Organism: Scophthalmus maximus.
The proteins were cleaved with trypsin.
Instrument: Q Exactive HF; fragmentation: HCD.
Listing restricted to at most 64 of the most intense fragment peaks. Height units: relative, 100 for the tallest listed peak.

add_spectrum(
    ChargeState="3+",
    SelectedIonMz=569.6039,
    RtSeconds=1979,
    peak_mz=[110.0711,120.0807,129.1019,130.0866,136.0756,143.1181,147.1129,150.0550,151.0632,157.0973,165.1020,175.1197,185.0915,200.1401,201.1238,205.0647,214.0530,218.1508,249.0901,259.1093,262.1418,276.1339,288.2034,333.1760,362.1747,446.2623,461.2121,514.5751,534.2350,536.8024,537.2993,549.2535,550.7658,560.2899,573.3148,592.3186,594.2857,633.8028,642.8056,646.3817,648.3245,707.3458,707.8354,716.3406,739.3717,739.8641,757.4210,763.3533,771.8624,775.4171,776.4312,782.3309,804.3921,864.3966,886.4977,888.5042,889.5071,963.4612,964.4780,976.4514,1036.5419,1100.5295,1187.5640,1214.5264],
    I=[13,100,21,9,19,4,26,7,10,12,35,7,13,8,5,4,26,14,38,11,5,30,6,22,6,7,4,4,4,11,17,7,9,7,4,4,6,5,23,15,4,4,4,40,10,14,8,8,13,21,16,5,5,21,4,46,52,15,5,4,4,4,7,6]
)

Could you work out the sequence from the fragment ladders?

In neutral form, the 3+ precursor at m/z 569.6039 has a mass of 1705.790 Da.

We read the y series from the C-terminus, starting from water plus a proton (19.018):
y1 147.1129: +128.0951 = K
y2 218.1508: +71.0379 = A
y3 333.1760: +115.0252 = D
y5 549.2535: +216.0775 = a gap that fits D + T, or E + S (order open)
y6 648.3245: +99.0710 = V
y7 763.3533: +115.0288 = D
y8 864.3966: +101.0433 = T
y9 963.4612: +99.0646 = V
y10 1100.5295: +137.0683 = H
y11 1187.5640: +87.0345 = S
From the last y ion to the intact peptide (MH+): 519.23 = a gap, not read here

Reading, N- to C-terminus: [519.23]SHVTDV[216.0775]DAK (unresolved stretches are given as masses).

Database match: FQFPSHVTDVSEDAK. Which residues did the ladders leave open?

519.23 Da is FQFP, whose residues add up to 519.248.
216.0775 Da is SE, whose residues add up to 216.075.
Its calculated mass is 1705.795 Da, and the precursor gives 1705.790.

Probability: 0.99
Interpreted peaks: immonium F at 120.0807, y13^2+ at 716.3406, b2 at 276.1339, y1 at 147.1129, y12^2+ at 642.8056, y3 at 333.1760, y8 at 864.3966, y1-H2O at 129.1019, y9 at 963.4612, y2 at 218.1508, y14-NH3^2+ at 771.8624, immonium H at 110.0711, int. PS at 185.0915, int. PS-CO at 157.0973, b2-NH3 at 259.1093, y10^2+ at 550.7658, y1-NH3 at 130.0866, y2-H2O at 200.1401, y7 at 763.3533, y5 at 549.2535, y11 at 1187.5640, y11^2+ at 594.2857, y12-H2O^2+ at 633.8028, y2-NH3 at 201.1238, y13-H2O^2+ at 707.3458, y10 at 1100.5295, y13-NH3^2+ at 707.8354, y6 at 648.3245